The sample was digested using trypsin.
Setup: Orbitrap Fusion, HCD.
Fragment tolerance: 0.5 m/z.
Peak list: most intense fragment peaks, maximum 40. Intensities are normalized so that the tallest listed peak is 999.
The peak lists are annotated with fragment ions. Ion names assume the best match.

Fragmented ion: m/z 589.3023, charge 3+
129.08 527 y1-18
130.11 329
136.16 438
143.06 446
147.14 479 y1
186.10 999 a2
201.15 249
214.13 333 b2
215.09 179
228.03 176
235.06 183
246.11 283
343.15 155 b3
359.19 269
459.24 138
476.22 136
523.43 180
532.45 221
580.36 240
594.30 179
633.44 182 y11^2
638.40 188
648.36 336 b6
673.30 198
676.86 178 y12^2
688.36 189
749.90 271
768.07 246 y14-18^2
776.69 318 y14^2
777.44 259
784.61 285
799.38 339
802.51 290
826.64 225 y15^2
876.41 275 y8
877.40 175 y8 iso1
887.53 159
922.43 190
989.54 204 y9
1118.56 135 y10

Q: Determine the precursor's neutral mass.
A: 1764.885 Da, found by subtracting 1.00728 from the m/z and multiplying the difference by 3.

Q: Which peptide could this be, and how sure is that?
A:
* NVEASFELNDASKTIK - 0.99

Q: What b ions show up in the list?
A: b2, b3 and b6.

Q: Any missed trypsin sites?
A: 1 in total, after K13.

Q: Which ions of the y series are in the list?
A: y1, y8, y9, y10, y11, y12, y14 and y15.

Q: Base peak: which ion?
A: The ion at m/z 186.10 is a2, corresponding to the first 2 residues (NV), charge 1+, minus CO.